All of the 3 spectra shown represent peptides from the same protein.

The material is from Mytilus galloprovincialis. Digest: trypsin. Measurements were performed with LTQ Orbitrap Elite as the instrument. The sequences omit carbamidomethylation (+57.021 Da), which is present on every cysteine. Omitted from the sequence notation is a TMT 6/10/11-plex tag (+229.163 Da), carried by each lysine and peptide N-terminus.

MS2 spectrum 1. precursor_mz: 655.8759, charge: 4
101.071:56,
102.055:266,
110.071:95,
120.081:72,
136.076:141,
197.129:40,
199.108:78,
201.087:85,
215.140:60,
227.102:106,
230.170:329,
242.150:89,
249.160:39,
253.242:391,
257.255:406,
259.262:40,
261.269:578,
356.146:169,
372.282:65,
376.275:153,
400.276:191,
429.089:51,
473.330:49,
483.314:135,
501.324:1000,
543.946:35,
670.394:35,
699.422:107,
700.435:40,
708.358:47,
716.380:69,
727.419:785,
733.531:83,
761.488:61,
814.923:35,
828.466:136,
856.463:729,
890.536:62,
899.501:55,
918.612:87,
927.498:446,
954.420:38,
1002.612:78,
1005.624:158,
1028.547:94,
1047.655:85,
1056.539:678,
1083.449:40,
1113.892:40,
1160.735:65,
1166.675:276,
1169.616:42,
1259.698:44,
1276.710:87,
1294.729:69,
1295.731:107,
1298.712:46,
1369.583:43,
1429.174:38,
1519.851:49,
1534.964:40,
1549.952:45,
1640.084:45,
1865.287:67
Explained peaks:
376.275 y1+
733.531 y2+
918.612 y4+
1047.655 y5+
1160.735 y6+
400.276 b2+
501.324 b3+
727.419 b5+
856.463 b6+
927.498 b7+
1056.539 b8+
1169.616 b9+
483.314 b3-H2O+
372.282 a2+
473.330 a3+
699.422 a5+
828.466 a6+
899.501 a7+
1028.547 a8+
197.129 LT-H2O internal
199.108 TP internal
201.087 EA internal
215.140 LT internal
227.102 PE internal
242.150 LQ internal
356.146 PEE internal
101.071 imm(Q)
102.055 imm(E)
136.076 imm(Y)
230.170 intact tag
Rank 1: GLTPEEAELQYLENAKK (99%)

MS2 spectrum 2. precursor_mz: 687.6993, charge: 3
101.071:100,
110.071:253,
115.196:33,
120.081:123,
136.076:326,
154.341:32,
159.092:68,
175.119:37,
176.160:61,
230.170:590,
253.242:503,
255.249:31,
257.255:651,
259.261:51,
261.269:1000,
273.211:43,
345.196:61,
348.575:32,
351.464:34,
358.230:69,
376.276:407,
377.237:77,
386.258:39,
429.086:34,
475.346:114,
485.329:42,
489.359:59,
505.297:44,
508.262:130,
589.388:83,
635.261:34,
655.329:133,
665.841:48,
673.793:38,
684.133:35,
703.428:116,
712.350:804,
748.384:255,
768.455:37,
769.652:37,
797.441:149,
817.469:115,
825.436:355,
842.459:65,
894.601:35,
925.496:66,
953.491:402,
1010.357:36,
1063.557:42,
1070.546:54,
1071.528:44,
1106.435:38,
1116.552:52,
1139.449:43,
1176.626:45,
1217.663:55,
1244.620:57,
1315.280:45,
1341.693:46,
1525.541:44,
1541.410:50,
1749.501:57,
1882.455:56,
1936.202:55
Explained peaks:
376.276 y1+
475.346 y2+
589.388 y3+
703.428 y4+
817.469 y5+
345.196 b1+
508.262 b2+
655.329 b3+
712.350 b4+
825.436 b5+
953.491 b6+
1116.552 b7+
1244.620 b8+
797.441 a5+
925.496 a6+
101.071 imm(Q)
120.081 imm(F)
136.076 imm(Y)
230.170 intact tag
Rank 1: DYFGLQYQNNNVK (99%)

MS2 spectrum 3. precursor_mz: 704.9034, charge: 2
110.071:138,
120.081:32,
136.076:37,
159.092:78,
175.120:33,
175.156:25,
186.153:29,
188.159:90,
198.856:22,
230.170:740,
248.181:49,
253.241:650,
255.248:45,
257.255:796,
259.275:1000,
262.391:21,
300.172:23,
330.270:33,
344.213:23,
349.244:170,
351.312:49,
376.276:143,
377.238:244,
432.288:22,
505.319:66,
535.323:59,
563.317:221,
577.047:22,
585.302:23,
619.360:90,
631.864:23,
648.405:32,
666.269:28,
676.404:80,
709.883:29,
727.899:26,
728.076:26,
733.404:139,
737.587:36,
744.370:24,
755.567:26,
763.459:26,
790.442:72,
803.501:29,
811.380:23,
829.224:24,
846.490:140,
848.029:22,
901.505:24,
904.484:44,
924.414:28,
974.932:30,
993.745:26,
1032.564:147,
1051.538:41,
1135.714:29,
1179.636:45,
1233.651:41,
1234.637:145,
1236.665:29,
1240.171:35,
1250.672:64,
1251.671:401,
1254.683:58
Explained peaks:
376.276 y1+
505.319 y2+
619.360 y3+
733.404 y4+
846.490 y5+
1032.564 y6+
377.238 b1+
563.317 b2+
676.404 b3+
790.442 b4+
904.484 b5+
349.244 a1+
535.323 a2+
648.405 a3+
120.081 imm(F)
159.092 imm(W)
230.170 intact tag
Rank 1: FWLNNEK (99%)

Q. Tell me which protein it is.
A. Erythrocyte membrane protein band 4.1 (MGAL_10B088101, A0A8B6FT17).

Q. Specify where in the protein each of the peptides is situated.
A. DYFGLQYQNNNVK (231-243), FWLNNEK (244-250), GLTPEEAELQYLENAKK (362-378).

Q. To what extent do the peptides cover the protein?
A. Of the 1012 residues in the protein, the peptides cover 37, or 4%.